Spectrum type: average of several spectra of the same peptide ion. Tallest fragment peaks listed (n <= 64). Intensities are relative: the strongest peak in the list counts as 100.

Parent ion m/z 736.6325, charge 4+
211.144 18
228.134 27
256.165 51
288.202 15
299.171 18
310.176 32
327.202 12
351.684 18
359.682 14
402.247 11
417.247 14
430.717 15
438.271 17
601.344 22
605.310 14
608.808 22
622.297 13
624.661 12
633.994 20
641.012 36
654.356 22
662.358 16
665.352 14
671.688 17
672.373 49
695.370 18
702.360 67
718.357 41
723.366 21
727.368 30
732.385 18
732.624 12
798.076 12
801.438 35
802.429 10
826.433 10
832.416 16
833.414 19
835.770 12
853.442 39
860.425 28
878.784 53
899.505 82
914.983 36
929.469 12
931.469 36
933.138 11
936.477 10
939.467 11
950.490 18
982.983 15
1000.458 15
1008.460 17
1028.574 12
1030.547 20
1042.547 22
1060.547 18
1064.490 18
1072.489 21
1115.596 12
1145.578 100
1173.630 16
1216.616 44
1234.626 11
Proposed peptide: MAASRPYAETMRKVIGHLAHGNLEYK
Conf.: good
Mods: none
Chemical formula: C129H207N39O36S2
Explained intensity: 23%
From protein: ATP synthase gamma chain (atpG, P0ABA6)
Annotated peaks: 310.176 y2, 430.717 y7++, 633.994 b17+++, 671.688 b18+++, 695.370 b19+++, 723.366 y6, 798.076 b22+++, 835.770 b23+++, 853.442 b15++, 860.425 y7, 878.784 b24+++, 931.469 y8, 933.138 b25+++, 950.490 b17++, 1042.547 b19++

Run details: Species of origin: Escherichia coli. MS2 fragmentation method: HCD.